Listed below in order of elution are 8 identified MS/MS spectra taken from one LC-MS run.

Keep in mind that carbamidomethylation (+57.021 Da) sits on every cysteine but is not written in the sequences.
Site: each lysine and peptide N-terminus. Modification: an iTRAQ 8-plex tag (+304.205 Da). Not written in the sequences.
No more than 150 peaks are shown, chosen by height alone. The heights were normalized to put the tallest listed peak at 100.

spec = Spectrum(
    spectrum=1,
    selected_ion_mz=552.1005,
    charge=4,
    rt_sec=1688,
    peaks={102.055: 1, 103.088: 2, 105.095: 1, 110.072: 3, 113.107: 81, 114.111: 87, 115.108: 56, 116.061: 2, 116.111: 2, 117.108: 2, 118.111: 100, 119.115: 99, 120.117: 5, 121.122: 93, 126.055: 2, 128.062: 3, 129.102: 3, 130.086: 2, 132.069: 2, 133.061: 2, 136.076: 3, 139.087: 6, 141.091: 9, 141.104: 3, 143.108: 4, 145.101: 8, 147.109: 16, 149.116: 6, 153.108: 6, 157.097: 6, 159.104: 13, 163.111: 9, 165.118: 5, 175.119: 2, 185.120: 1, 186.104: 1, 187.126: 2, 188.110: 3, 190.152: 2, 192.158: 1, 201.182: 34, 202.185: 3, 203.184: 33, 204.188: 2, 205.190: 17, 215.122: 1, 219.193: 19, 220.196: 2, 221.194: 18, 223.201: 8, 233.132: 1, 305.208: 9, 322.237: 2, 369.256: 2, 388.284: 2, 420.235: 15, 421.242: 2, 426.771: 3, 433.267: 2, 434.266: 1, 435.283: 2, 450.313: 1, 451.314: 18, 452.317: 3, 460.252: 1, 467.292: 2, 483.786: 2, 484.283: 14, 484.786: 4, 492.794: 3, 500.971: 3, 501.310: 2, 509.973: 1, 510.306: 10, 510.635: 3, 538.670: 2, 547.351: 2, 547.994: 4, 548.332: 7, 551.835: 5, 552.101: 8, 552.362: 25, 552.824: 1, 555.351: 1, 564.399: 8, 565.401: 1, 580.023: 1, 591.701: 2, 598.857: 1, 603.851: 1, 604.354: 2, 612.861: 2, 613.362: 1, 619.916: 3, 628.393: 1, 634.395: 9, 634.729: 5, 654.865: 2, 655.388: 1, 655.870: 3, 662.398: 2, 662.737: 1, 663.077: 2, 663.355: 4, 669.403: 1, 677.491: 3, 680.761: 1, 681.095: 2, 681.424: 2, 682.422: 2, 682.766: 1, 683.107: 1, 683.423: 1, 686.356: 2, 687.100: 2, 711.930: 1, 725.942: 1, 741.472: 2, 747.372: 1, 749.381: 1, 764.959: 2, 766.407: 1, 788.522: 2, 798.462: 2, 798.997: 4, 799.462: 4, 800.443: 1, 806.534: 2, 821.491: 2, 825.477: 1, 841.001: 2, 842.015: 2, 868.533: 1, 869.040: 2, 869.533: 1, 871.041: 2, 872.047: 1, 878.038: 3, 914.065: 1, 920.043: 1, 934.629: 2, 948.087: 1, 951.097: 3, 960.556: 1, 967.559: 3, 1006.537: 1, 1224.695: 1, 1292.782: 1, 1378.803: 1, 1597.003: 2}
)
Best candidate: DKDKELLK
ID confidence: almost certain, 99%
Calculated monoisotopic mass: 2204.3815 Da
Precursor mass error: -3.9 ppm
Protein's organism: Capra hircus
Neutral mass: 2204.373 Da
Ion assignments:
- 451.314: y1
- 564.399: y2
- 677.491: y3
- 806.534: y4
- 619.916: y5++
- 420.235: b1
- 426.771: b2++
- 967.559: b3
- 484.283: b3++
- 467.292: b4+++
- 764.959: b5++
- 510.306: b5+++
- 821.491: b6++
- 547.994: b6+++
- 878.038: b7++
- 788.522: y4-H2O
- 869.040: b7-H2O++
- 552.101: prec++++
- 102.055: E immonium
- 305.208: cleaved tag
- 113.107: tag reporter
- 114.111: tag reporter
- 115.108: tag reporter
- 116.111: tag reporter
- 117.108: tag reporter
- 118.111: tag reporter
- 119.115: tag reporter
- 120.117: tag reporter
- 121.122: tag reporter
- 421.242: b1 isotope
- 452.317: y1 isotope
- 484.786: b3++ isotope
- 548.332: b6+++ isotope
- 565.401: y2 isotope

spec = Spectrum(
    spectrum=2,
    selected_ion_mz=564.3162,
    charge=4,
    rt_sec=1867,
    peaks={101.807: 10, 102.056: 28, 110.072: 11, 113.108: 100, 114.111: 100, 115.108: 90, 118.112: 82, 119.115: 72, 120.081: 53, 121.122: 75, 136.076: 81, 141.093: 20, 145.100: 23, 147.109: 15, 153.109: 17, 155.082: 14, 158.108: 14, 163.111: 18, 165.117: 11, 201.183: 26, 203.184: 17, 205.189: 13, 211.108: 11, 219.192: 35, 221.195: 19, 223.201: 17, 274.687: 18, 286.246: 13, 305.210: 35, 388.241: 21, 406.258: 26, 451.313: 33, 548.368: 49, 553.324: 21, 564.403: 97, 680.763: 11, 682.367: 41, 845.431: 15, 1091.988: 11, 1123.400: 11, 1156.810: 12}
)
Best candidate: TFEYEADKNPK
ID confidence: almost certain, 99%
Calculated monoisotopic mass: 2253.2409 Da
Precursor mass error: -2.3 ppm
Protein's organism: Capra hircus
Neutral mass: 2253.236 Da
Ion assignments:
- 451.313: y1
- 548.368: y2
- 274.687: y2++
- 406.258: b1
- 553.324: b2
- 682.367: b3
- 845.431: b4
- 102.056: E immonium
- 136.076: Y immonium
- 305.210: cleaved tag
- 113.108: tag reporter
- 114.111: tag reporter
- 115.108: tag reporter
- 118.112: tag reporter
- 119.115: tag reporter
- 121.122: tag reporter

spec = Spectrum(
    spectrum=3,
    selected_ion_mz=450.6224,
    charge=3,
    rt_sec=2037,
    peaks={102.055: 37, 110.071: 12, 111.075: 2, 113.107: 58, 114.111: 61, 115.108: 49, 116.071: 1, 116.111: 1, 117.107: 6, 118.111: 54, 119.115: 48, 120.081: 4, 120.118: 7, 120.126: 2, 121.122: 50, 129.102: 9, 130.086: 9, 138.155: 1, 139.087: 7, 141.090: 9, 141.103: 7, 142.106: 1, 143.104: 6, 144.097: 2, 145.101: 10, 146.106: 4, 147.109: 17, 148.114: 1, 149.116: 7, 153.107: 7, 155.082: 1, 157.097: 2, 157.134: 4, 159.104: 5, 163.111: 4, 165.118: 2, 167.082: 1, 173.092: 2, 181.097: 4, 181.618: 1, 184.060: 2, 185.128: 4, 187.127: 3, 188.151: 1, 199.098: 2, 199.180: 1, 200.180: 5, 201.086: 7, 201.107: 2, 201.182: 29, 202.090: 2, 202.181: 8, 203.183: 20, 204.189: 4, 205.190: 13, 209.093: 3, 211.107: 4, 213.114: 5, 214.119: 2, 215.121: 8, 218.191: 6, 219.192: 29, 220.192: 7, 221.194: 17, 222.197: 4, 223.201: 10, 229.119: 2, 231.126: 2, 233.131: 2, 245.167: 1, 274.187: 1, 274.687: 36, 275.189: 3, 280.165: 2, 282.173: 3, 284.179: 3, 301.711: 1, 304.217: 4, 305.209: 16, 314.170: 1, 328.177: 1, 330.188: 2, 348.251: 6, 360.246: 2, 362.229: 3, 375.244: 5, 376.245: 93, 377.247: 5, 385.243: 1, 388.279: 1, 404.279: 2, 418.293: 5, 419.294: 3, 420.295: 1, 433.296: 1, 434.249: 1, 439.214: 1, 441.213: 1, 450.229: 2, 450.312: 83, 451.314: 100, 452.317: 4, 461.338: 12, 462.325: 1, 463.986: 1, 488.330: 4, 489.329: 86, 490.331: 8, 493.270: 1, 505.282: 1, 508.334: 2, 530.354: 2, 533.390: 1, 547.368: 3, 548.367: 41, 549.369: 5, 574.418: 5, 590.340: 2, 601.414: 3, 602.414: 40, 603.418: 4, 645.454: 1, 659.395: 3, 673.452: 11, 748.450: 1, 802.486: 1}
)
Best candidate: AILAEPK
ID confidence: highly likely, 90%
Calculated monoisotopic mass: 1348.8540 Da
Precursor mass error: -6.4 ppm
Neutral mass: 1348.845 Da
Ion assignments:
- 548.367: y2
- 274.687: y2++
- 748.450: y4
- 376.245: b1
- 489.329: b2
- 602.414: b3
- 673.452: b4
- 802.486: b5
- 530.354: y2-H2O
- 659.395: y3-H2O
- 348.251: a1
- 461.338: a2
- 574.418: a3
- 645.454: a4
- 157.134: int. LA-CO
- 173.092: int. AE-CO
- 185.128: int. LA
- 201.086: int. AE
- 314.170: int. LAE
- 102.055: E immonium
- 305.209: cleaved tag
- 113.107: tag reporter
- 114.111: tag reporter
- 115.108: tag reporter
- 116.111: tag reporter
- 117.107: tag reporter
- 118.111: tag reporter
- 119.115: tag reporter
- 120.118: tag reporter
- 121.122: tag reporter
- 202.090: int. AE isotope
- 275.189: y2++ isotope
- 377.247: b1 isotope
- 490.331: b2 isotope
- 549.369: y2 isotope
- 603.418: b3 isotope

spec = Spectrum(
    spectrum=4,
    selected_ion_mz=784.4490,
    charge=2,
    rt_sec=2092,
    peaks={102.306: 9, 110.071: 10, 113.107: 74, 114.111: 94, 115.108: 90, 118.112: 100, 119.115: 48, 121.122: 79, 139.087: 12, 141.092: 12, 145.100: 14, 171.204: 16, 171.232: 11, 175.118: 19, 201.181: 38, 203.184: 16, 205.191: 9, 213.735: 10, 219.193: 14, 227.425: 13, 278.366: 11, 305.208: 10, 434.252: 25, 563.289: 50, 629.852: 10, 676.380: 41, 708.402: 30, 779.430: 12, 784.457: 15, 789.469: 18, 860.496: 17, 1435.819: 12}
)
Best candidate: EEIIAPCK
ID confidence: almost certain, 98%
Calculated monoisotopic mass: 1566.8901 Da
Precursor mass error: -4.2 ppm
Neutral mass: 1566.883 Da
Ion assignments:
- 708.402: y3
- 779.430: y4
- 434.252: b1
- 563.289: b2
- 676.380: b3
- 789.469: b4
- 860.496: b5
- 305.208: cleaved tag
- 113.107: tag reporter
- 114.111: tag reporter
- 115.108: tag reporter
- 118.112: tag reporter
- 119.115: tag reporter
- 121.122: tag reporter

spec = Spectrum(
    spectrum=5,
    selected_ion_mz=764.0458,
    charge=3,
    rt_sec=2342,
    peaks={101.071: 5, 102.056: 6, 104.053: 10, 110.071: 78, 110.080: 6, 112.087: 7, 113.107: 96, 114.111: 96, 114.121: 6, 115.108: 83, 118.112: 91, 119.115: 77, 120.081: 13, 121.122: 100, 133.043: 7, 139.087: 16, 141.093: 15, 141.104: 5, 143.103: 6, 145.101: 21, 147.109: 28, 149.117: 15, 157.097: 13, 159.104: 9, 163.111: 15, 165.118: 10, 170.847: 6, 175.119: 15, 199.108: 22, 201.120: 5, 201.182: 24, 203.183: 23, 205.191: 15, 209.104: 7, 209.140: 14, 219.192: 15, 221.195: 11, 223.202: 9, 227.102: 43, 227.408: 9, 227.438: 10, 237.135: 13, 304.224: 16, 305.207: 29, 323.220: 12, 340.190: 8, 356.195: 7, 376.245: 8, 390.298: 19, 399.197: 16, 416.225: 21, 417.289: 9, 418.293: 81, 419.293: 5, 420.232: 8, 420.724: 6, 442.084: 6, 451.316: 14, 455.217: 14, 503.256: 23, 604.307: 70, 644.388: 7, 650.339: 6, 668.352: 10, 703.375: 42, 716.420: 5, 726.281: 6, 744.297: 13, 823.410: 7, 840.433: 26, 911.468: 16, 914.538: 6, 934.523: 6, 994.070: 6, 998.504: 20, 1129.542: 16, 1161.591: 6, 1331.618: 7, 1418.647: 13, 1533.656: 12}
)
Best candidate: IPEIDSSDMSAHVTSPSGR
ID confidence: almost certain, 99%
Calculated monoisotopic mass: 2289.1214 Da
Precursor mass error: -2.5 ppm
Protein's organism: Capra hircus
Neutral mass: 2289.116 Da
Ion assignments:
- 175.119: y1
- 416.225: y4
- 503.256: y5
- 604.307: y6
- 703.375: y7
- 840.433: y8
- 420.724: y8++
- 911.468: y9
- 998.504: y10
- 1129.542: y11
- 1331.618: y13
- 1418.647: y14
- 1533.656: y15
- 418.293: b1
- 644.388: b3
- 1161.591: b8
- 399.197: y4-NH3
- 823.410: y8-NH3
- 390.298: a1
- 199.108: int. PE-CO
- 209.104: int. AH
- 209.140: int. HV-CO
- 227.102: int. PE
- 237.135: int. HV
- 455.217: int. PEID
- 102.056: E immonium
- 104.053: M immonium
- 110.071: H immonium
- 112.087: R-NH3 immonium
- 113.107: tag reporter
- 114.111: tag reporter
- 114.121: tag reporter
- 115.108: tag reporter
- 118.112: tag reporter
- 119.115: tag reporter
- 121.122: tag reporter
- 419.293: b1 isotope

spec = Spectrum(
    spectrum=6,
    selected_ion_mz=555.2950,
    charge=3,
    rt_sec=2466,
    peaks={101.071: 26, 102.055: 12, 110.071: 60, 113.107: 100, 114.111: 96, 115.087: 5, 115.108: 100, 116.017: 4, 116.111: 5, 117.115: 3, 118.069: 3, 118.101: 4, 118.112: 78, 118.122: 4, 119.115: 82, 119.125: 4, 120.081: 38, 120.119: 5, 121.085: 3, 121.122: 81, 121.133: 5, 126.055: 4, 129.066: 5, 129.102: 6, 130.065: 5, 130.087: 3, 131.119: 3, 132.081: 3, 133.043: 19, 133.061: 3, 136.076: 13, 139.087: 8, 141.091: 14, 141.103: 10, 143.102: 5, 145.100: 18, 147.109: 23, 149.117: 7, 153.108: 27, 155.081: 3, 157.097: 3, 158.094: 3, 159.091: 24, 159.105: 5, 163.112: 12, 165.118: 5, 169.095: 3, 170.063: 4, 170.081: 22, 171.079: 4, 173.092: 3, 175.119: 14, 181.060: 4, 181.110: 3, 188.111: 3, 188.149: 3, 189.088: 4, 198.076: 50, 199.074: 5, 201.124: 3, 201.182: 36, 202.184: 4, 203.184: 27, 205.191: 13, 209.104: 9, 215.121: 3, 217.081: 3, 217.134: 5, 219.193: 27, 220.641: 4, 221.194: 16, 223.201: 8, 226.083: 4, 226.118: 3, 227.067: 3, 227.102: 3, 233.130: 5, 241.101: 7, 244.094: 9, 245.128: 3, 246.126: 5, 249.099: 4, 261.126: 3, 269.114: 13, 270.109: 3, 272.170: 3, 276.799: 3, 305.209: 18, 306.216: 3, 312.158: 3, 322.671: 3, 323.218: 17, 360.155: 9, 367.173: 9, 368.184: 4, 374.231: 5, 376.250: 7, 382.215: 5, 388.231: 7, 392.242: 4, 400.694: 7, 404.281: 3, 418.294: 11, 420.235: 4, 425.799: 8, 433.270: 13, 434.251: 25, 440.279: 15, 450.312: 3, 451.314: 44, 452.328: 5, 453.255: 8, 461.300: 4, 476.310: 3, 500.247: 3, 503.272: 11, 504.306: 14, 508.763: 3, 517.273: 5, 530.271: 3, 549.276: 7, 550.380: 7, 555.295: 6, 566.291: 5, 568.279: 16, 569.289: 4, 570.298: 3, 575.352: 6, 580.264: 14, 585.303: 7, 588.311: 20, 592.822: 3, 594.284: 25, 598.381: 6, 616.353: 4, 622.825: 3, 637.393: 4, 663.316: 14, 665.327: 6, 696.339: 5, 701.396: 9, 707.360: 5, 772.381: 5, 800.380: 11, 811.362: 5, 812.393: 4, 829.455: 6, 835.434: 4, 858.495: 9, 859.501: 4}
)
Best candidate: ECIQQLAENVR
ID confidence: highly likely, 90%
Calculated monoisotopic mass: 1662.8666 Da
Precursor mass error: -2.1 ppm
Protein's organism: Capra hircus
Neutral mass: 1662.863 Da
Ion assignments:
- 175.119: y1
- 388.231: y3
- 517.273: y4
- 588.311: y5
- 701.396: y6
- 829.455: y7
- 434.251: b1
- 594.284: b2
- 835.434: b4
- 158.094: y1-NH3
- 500.247: y4-NH3
- 566.291: a2
- 555.295: prec+++
- 101.071: Q immonium
- 102.055: E immonium
- 133.043: C(cam) immonium
- 113.107: tag reporter
- 114.111: tag reporter
- 115.108: tag reporter
- 116.111: tag reporter
- 117.115: tag reporter
- 118.101: tag reporter
- 118.112: tag reporter
- 118.122: tag reporter
- 119.115: tag reporter
- 120.119: tag reporter
- 121.122: tag reporter

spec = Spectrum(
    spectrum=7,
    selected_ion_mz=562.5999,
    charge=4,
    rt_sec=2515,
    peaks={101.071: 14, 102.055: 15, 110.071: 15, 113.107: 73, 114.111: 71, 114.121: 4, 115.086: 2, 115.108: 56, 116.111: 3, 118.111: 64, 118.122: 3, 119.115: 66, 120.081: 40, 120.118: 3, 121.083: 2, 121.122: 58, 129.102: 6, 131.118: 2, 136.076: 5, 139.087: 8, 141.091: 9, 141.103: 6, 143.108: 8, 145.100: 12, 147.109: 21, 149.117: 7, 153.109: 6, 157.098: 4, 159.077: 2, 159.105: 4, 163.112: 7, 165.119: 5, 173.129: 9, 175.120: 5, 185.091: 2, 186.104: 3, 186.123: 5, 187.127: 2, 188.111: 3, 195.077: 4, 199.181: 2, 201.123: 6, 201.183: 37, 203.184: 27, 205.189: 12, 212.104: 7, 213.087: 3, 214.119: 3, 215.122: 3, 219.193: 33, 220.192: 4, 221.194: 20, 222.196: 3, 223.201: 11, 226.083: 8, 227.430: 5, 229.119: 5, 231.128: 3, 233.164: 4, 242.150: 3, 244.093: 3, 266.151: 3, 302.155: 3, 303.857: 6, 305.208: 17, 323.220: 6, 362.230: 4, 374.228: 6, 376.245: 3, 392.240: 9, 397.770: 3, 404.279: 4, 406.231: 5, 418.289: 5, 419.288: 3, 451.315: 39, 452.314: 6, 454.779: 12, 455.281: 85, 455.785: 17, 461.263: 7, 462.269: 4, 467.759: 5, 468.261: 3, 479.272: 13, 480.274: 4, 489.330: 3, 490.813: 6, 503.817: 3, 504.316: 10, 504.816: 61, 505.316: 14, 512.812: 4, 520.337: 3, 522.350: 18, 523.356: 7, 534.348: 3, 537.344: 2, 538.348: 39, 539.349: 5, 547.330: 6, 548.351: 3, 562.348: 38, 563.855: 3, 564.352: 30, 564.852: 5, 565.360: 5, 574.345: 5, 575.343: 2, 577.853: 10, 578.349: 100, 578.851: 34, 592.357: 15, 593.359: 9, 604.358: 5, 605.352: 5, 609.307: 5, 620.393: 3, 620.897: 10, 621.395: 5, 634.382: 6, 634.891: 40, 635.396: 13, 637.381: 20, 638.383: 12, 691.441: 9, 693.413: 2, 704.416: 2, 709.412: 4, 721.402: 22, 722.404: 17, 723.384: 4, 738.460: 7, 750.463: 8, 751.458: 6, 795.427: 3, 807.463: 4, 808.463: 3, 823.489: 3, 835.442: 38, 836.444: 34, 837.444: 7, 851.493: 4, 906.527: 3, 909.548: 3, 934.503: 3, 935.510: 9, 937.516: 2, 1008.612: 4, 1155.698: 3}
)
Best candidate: GKDVFIIQTVSK
ID confidence: almost certain, 99%
Calculated monoisotopic mass: 2246.3766 Da
Precursor mass error: -2.7 ppm
Neutral mass: 2246.370 Da
Ion assignments:
- 451.315: y1
- 538.348: y2
- 738.460: y4
- 362.230: b1
- 397.770: b2++
- 909.548: b3
- 455.281: b3++
- 1008.612: b4
- 504.816: b4++
- 1155.698: b5
- 578.349: b5++
- 634.891: b6++
- 691.441: b7++
- 520.337: y2-H2O
- 620.393: y3-NH3
- 101.071: Q immonium
- 113.107: tag reporter
- 114.111: tag reporter
- 114.121: tag reporter
- 115.108: tag reporter
- 116.111: tag reporter
- 118.111: tag reporter
- 118.122: tag reporter
- 119.115: tag reporter
- 120.118: tag reporter
- 121.122: tag reporter
- 452.314: y1 isotope
- 455.785: b3++ isotope
- 505.316: b4++ isotope
- 539.349: y2 isotope
- 578.851: b5++ isotope
- 635.396: b6++ isotope

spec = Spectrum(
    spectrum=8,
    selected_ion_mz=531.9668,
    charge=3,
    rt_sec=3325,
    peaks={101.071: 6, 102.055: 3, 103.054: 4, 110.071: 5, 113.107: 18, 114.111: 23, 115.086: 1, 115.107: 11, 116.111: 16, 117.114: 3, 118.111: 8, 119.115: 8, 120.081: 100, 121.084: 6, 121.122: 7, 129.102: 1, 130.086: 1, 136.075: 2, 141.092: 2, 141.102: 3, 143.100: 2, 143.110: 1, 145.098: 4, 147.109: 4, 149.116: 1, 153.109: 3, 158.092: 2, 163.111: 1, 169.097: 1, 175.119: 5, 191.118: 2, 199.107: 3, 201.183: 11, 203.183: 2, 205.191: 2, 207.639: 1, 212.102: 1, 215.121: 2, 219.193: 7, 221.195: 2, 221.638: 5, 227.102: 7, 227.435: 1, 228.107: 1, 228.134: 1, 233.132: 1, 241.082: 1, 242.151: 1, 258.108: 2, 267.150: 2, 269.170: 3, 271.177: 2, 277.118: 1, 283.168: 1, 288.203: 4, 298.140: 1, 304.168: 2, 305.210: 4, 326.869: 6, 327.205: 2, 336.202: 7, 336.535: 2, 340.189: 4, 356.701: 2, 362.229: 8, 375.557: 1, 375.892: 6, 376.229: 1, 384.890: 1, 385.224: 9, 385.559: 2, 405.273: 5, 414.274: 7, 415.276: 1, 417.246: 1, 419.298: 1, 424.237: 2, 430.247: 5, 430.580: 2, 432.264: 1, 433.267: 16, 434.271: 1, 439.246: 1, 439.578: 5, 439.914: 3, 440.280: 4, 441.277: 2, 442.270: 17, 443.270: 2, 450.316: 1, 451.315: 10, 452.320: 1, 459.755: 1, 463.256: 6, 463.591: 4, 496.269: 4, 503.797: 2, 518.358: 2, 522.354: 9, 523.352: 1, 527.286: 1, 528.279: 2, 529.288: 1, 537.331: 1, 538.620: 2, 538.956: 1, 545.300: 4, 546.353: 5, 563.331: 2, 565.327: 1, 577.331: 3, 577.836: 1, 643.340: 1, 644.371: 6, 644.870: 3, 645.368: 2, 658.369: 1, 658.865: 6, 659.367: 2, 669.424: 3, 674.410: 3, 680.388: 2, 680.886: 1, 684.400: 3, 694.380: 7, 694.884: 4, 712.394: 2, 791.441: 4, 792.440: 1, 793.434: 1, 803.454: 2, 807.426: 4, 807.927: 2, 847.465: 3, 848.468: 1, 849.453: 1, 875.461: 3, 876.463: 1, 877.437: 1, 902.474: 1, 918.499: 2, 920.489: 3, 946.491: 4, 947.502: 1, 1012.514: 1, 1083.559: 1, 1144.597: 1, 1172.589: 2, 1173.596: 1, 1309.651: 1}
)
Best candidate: GALQEFVQELR
ID confidence: almost certain, 99%
Calculated monoisotopic mass: 1592.8829 Da
Precursor mass error: -2.7 ppm
Neutral mass: 1592.879 Da
Ion assignments:
- 175.119: y1
- 288.203: y2
- 417.246: y3
- 545.300: y4
- 644.371: y5
- 791.441: y6
- 920.489: y7
- 362.229: b1
- 433.267: b2
- 546.353: b3
- 674.410: b4
- 803.454: b5
- 158.092: y1-NH3
- 271.177: y2-NH3
- 527.286: y4-H2O
- 528.279: y4-NH3
- 902.474: y7-H2O
- 1144.597: y9-NH3
- 405.273: a2
- 518.358: a3
- 101.071: Q immonium
- 102.055: E immonium
- 305.210: cleaved tag
- 113.107: tag reporter
- 114.111: tag reporter
- 115.107: tag reporter
- 116.111: tag reporter
- 117.114: tag reporter
- 118.111: tag reporter
- 119.115: tag reporter
- 121.122: tag reporter
- 434.271: b2 isotope
- 792.440: y6 isotope

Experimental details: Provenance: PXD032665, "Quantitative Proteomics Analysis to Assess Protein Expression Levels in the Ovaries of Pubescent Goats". Biological source: Capra hircus. Conditions of this sample: strain: Anhui white goat; material: ovary; itraq mix: prepubertal and pubertal ovaries. The proteins underwent trypsin digestion. Instrument: Q Exactive HF.